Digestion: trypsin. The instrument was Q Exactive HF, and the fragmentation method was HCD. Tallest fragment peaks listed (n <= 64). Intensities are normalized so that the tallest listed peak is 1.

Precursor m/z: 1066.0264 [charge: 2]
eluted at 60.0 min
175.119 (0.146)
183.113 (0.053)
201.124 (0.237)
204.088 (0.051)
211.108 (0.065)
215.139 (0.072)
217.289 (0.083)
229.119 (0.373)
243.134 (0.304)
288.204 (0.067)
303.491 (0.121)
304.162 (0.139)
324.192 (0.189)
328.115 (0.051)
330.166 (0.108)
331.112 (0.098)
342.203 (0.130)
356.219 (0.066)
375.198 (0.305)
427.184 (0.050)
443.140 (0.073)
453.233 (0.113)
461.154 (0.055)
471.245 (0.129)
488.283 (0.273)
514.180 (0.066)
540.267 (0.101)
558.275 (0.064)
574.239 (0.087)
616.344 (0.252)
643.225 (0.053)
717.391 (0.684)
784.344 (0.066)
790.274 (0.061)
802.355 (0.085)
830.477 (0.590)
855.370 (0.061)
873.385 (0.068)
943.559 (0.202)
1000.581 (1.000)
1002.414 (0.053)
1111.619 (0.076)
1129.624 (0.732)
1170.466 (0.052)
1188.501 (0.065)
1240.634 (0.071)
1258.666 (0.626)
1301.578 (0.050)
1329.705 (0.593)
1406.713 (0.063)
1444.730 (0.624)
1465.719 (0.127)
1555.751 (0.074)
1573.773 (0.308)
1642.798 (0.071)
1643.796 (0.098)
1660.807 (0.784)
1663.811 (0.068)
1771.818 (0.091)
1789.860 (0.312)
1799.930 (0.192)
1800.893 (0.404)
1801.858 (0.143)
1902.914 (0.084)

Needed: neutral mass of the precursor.
That works out to 2130.038 Da: (m/z − 1.00728) × 2.

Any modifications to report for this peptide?
No, none to report.

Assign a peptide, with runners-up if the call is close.
EVLESEDAEEGLLTQLAER [firm]

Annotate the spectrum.
175.119 is y1, 304.162 is y2, 375.198 is y3, 488.283 is y4, 616.344 is y5, 717.391 is y6, 830.477 is y7, 943.559 is y8, 1000.581 is y9, 1129.624 is y10, 1258.666 is y11, 1329.705 is y12, 1444.730 is y13, 1573.773 is y14, 1660.807 is y15, 1789.860 is y16, 1902.914 is y17, 229.119 is b2, 342.203 is b3, 471.245 is b4, 558.275 is b5, 802.355 is b7, 873.385 is b8, 1188.501 is b11, 1301.578 is b12, 1111.619 is y10-H2O, 1555.751 is y14-H2O, 1642.798 is y15-H2O, 211.108 is b2-H2O, 324.192 is b3-H2O, 453.233 is b4-H2O, 540.267 is b5-H2O, 784.344 is b7-H2O, 855.370 is b8-H2O, 201.124 is a2, 215.139 is int LT, 243.134 is int LE, 330.166 is int LES, 461.154 is int ESED, 1643.796 is y15-H2O 13C

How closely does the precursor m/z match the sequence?
Error +2.5 ppm vs. calculated m/z 1066.0237.